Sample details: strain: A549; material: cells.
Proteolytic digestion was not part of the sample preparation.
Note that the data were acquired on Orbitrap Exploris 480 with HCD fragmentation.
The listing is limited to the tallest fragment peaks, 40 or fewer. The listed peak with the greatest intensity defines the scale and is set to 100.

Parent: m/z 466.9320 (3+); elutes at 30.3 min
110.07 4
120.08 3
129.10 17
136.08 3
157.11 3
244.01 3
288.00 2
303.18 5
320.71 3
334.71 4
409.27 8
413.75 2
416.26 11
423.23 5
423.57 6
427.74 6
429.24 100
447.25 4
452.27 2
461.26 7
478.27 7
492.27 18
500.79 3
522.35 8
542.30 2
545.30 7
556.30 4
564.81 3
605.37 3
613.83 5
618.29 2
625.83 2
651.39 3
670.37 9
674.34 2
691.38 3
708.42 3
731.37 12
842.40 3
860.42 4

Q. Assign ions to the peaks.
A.
b(2) 2+	157.11
b(5) 2+	334.71
b(3)-NH3	409.27
y(3)	416.26
b(7) 2+	427.74
b(8) 2+	492.27
b(4)-NH3	522.35
y(4)	545.30
b(9) 2+	556.30
b(10)-NH3 2+	625.83
b(5)-NH3	651.39
y(5)	674.34
b(6)-NH3	708.42
y(6)	731.37
y(7)-H2O	842.40
y(7)	860.42

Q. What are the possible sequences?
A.
- RRLLEGEEQRL	very high

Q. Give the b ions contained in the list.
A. b2, b5, b7, b8 and b9.

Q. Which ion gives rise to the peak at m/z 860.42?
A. That's y(7) at m/z 860.42, in other words the last 7 residues (EGEEQRL), charge 1+.

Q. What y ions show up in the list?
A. y3, y4, y5, y6 and y7.